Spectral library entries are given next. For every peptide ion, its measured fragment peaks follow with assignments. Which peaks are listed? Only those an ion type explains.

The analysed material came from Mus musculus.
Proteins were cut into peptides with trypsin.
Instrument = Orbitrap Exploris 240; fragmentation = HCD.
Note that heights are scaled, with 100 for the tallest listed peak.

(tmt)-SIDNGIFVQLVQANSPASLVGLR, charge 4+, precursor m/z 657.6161
120.079	64	immonium F
175.116	9	y1
228.131	16	int VQ
230.167	11	cleaved tag
317.197	8	b1
341.213	11	int VQL
345.219	9	y3
375.196	7	int FVQ
430.280	7	b2
444.286	14	y4
488.279	5	int IFVQ
545.304	22	b3
557.367	9	y5
644.400	25	y6
659.346	8	b4
688.373	8	a5
715.432	20	y7
716.365	100	b5
801.455	22	a6
812.425	7	b6-NH3
812.484	45	y8
829.447	60	b6
899.512	10	y9
976.512	21	b7
1013.554	13	y10
1067.573	5	y11-NH3
1084.594	16	y11
1195.632	7	y12-NH3
1203.639	8	b9
1212.649	13	y12
1311.720	10	y13
Certainty: 99%

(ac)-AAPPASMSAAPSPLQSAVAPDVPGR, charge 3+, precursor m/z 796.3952
167.079	11	b2-H2O
175.116	17	y1
183.146	26	int PL-CO
185.089	15	b2
211.141	17	int PL
213.083	15	int PD
266.146	27	int APP
282.141	16	b3
312.162	22	y3-NH3
329.189	41	y3
339.198	25	int PLQ
353.177	23	int PPAS
428.255	100	y4
543.279	10	y5
571.245	13	int PPASMS
640.331	76	y6
711.366	59	y7
810.432	57	y8
879.388	34	b10-H2O
881.468	26	y9
897.397	30	b10
968.500	46	y10
1079.533	10	y11-NH3
1096.554	22	y11
1490.770	12	y15
Certainty: 98%